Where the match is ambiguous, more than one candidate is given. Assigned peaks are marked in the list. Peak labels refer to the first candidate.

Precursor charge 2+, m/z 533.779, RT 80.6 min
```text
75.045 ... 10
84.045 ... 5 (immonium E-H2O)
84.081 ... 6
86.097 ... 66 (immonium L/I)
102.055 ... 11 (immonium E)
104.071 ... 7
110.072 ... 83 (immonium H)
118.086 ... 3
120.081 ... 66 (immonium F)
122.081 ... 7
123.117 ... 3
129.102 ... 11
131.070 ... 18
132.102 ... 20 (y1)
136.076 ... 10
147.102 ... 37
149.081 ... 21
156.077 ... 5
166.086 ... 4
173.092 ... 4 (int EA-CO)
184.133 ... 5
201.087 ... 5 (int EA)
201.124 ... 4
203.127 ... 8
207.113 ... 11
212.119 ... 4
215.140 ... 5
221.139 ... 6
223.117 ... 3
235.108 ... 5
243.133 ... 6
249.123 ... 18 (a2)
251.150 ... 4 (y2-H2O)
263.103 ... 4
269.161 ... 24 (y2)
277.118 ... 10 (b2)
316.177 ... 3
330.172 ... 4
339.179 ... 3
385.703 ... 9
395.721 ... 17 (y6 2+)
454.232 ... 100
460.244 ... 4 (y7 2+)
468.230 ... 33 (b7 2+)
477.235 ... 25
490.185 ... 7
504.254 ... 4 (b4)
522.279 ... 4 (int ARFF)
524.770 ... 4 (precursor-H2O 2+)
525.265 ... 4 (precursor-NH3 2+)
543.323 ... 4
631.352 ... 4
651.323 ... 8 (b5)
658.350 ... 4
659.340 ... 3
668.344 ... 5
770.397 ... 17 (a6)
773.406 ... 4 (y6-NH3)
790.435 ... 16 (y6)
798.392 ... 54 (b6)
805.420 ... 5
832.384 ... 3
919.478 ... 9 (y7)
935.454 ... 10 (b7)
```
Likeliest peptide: FEARFFHL 0.99
PTMs: none
Theoretical neutral mass: 1065.5396 Da
Intensity explained: 57%
Source protein: Eukaryotic translation initiation factor 3 subunit I (EIF3I, Q13347)
Neutral mass: 1065.543 Da
Residues the ladder does not order: A3-R4

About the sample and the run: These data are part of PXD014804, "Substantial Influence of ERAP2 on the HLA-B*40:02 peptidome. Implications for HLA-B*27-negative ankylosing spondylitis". The biological material was derived from Homo sapiens. Sample conditions: strain: HMy2.C1R transfected with HLA-B*40:02; material: B lymphoblastoid cells; extract: HLA class I-bound peptides (W6/32 immunoaffinity, acid elution). No protease was added before measurement. Setup: Q Exactive, HCD.